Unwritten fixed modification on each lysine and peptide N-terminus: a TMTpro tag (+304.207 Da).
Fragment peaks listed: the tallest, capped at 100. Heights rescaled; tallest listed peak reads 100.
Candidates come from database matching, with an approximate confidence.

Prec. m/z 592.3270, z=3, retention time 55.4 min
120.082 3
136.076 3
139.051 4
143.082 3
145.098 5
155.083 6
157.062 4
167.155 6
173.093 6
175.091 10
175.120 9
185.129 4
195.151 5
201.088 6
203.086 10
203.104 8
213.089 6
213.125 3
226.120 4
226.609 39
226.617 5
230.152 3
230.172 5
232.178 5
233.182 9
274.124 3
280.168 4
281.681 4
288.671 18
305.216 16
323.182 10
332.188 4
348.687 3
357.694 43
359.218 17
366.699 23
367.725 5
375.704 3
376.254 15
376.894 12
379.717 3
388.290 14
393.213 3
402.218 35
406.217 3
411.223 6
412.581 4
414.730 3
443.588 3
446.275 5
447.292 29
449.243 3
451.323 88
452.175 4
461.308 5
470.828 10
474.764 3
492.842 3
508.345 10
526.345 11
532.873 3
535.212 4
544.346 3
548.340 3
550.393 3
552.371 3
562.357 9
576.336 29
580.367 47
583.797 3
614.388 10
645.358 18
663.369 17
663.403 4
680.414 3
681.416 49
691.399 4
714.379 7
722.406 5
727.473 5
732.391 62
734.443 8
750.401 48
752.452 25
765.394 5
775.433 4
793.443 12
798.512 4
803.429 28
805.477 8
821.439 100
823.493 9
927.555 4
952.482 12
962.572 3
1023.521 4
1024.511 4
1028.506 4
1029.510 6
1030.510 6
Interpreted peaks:
m/z 821.439: b6
m/z 451.323: y1
m/z 732.391: b5-H2O
m/z 681.416: y3
m/z 750.401: b5
m/z 580.367: y2
m/z 576.336: b3
m/z 447.292: b2
m/z 803.429: b6-H2O
m/z 752.452: y4
m/z 645.358: b4-H2O
m/z 663.369: b4
m/z 305.216: cleaved tag
m/z 376.254: b1
m/z 793.443: a6
m/z 952.482: b7
m/z 175.091: internal AM-CO
m/z 203.086: internal AM
m/z 562.357: y2-H2O
m/z 823.493: y5
m/z 734.443: y4-H2O
m/z 805.477: y5-H2O
m/z 201.088: internal AE
m/z 173.093: internal AT
m/z 155.083: internal AT-H2O
m/z 722.406: a5
m/z 367.725: y4-H2O(2+)
m/z 145.098: internal AT-CO
m/z 281.681: y2-H2O(2+)
m/z 1023.521: b8
m/z 663.403: y3-H2O
m/z 274.124: internal AMA
m/z 143.082: internal AA
m/z 548.340: a3
Likeliest peptide: AAESSAMAATEK
Conf.: secure
Elemental formula: C62[13C]14H129N15[15N]4O26S | Calculated monoisotopic mass: 1773.9428 Da | Mass error: +9.2 ppm | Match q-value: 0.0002 | Protein: NADH dehydrogenase [ubiquinone] 1 alpha subcomplex subunit 7 (Ndufa7, Q9Z1P6) | Protein positions: 81-92 | Protein's organism: Mus musculus | Observed mass: 1773.959 Da | Order taken from the database: none

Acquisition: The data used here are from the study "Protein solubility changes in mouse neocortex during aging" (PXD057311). This one is from Mus musculus. The sample: run type: fraction series; material: neocortex; fraction: basic pH fraction 54. Digestion was done with trypsin. Mass spectrometer: Orbitrap Exploris 480. Fragmentation method: HCD.